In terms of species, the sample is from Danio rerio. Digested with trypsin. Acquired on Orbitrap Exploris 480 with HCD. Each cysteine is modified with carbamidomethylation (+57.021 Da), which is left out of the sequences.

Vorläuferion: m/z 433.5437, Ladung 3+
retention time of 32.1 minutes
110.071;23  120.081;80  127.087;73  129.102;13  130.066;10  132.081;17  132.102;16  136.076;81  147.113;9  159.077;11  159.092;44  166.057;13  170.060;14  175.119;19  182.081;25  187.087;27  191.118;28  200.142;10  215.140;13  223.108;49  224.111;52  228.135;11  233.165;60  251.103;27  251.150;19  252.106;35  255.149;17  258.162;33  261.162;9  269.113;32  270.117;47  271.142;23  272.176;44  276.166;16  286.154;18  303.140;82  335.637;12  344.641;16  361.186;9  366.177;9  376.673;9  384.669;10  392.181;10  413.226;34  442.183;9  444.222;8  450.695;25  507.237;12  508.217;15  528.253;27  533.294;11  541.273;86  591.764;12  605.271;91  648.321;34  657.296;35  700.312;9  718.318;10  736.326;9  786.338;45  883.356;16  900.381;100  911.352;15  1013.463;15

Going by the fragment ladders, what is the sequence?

The neutral mass calculated from the precursor m/z 433.5437 and charge 3+ is 1297.609 Da.

y series from the C-terminal end, starting value H2O + H+ (19.018):
y1 175.119: +156.101 = R
y2 276.166: +101.047 = T
y3 413.226: +137.060 = H
y4 528.253: +115.027 = D
y5 657.296: +129.043 = E
y6 786.338: +129.042 = E
y7 900.381: +114.043 = N
y8 1013.463: +113.082 = L/I
MH+ exceeds the last y ion by 285.15, corresponding to possibly E + R, or V + W (order not shown)

Combined: <285.15>LNEEDHTR. These steps give only the mass of each gap. I and L are not distinguished.

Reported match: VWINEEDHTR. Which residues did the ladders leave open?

Gap 285.15 -> VW (285.148)
Calculated mass 1297.605 Da; observed 1297.609 Da.

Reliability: 98%
Identified fragments: imm H (110.071), imm W (159.092), y_1+ (175.119), a_2+ (258.162), y_2+ (276.166), b_2+ (286.154), y_6-H2O++ (384.669), y_3+ (413.226), y_7-NH3++ (442.183), y_7++ (450.695), y_8++ (507.237), y_4+ (528.253), y_9-NH3++ (591.764), y_5+ (657.296), y_6+ (786.338), y_7-NH3+ (883.356), y_7+ (900.381), y_8+ (1013.463)